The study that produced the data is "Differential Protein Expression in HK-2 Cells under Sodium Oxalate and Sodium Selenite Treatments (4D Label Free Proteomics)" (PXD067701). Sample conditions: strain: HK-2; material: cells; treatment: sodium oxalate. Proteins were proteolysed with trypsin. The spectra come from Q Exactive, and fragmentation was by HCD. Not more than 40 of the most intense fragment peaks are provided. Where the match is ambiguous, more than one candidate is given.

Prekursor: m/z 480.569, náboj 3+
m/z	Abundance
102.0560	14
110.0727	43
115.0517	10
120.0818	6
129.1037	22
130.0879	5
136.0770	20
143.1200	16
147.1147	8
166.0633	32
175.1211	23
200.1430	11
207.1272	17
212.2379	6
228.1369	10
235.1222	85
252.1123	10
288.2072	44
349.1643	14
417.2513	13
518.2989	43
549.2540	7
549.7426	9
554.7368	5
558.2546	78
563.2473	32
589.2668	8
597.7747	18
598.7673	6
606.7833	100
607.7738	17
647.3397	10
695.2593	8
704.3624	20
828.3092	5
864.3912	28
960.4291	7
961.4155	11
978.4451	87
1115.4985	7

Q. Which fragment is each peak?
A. 175.12 y1; 288.21 y2; 417.25 y3; 518.30 y4; 647.34 y5; 704.36 y6; 864.39 y7; 978.45 y8; 1115.50 y9; 558.25 y9++; 606.78 y10++; 115.05 b2; 228.14 b3; 960.43 y8-H2O; 961.42 y8-NH3; 549.25 y9-H2O++; 549.74 y9-NH3++; 597.77 y10-H2O++; 200.14 a3; 207.13 int. PH-CO; 235.12 int. PH; 252.11 int. HN; 349.16 int. PHN; 102.06 immonium E; 110.07 immonium H

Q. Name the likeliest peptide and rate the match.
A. GGIPHNC[Carbamidomethyl]GETELR
Reliability: 99%
Other possibilities: nothing close

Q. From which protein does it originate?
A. DAZ-associated protein 1 (DAZAP1, Q96EP5), residues 118 to 130.

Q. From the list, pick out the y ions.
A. y1, y2, y3, y4, y5, y6, y7, y8, y9 and y10.

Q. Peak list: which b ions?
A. b2 and b3.